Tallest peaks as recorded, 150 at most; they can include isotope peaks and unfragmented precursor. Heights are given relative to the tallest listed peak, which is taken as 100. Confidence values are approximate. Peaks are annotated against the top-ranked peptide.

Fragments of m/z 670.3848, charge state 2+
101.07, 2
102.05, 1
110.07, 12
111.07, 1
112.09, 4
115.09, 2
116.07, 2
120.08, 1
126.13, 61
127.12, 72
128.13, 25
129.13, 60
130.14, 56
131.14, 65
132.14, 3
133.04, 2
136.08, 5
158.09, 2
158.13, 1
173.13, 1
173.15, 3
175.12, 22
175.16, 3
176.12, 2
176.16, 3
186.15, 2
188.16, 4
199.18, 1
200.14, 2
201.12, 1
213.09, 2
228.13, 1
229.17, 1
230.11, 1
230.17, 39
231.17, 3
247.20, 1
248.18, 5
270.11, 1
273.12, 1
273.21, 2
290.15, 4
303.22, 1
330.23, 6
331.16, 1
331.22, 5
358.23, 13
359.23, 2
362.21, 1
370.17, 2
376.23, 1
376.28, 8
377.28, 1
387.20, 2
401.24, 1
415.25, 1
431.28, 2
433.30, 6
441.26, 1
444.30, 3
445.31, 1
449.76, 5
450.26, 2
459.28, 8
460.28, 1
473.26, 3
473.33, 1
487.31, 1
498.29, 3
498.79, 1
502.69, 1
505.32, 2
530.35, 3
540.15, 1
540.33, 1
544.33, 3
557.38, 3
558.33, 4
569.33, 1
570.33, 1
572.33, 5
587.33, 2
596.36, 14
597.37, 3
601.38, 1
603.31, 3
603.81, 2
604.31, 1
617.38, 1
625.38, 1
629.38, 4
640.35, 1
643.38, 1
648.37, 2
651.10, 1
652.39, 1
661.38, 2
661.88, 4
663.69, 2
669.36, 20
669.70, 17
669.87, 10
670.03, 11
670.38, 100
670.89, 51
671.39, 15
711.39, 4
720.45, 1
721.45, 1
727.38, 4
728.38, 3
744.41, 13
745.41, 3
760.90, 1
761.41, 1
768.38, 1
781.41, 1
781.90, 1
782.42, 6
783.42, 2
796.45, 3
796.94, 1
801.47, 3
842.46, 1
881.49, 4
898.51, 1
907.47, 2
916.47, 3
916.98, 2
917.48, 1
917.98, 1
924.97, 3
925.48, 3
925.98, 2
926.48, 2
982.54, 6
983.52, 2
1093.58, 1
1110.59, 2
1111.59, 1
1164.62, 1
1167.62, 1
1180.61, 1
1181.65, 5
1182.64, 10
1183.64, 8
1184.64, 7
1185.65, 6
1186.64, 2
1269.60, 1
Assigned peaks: 376.28 y1, 433.30 y2, 596.36 y3, 711.39 y4, 782.42 y5, 881.49 y6, 982.54 y7, 358.23 b1, 459.28 b2, 629.38 b4, 744.41 b5, 907.47 b6, 441.26 b2-H2O, 540.33 b3-H2O, 727.38 b5-NH3, 330.23 a1, 431.28 a2, 530.35 a3, 601.38 a4, 661.38 p-H2O(2+), 661.88 p-NH3(2+), 670.38 p(2+), 101.07 immonium Q, 136.08 immonium Y, 230.17 cleaved tag, 126.13 reporter, 127.12 reporter, 128.13 reporter, 129.13 reporter, 130.14 reporter, 131.14 reporter, 132.14 reporter+i, 231.17 cleaved tag+i, 359.23 b1+i, 377.28 y1+i, 460.28 b2+i, 597.37 y3+i, 670.89 p(2+)+i, 671.39 p(2+)+2i, 728.38 b5-NH3+i, 745.41 b5+i, 783.42 y5+i
Match: [+229.1629]-QTVADYGK[+229.1629]
Match confidence: firm, 99%
Modified residues: a TMT 6/10/11-plex tag on the N-terminus and a TMT 6/10/11-plex tag on K8; Formula: C54[13C]8H100N12[15N]2O18; Monoisotopic mass: 1338.7549 Da; Precursor error: +0.1 ppm; Bonds covered: 7 of 7; Measured neutral mass: 1338.755 Da; Specificity: one end was not made by the enzyme; Order not shown by the fragments: none

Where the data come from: The sample was obtained from Bos taurus. The sample: material: serum; time: 12-24 h after calving; mixed groups: retained placenta and physiologic puerperium samples plus pooled internal standard. Digestion protease: trypsin. Instrument = Q Exactive.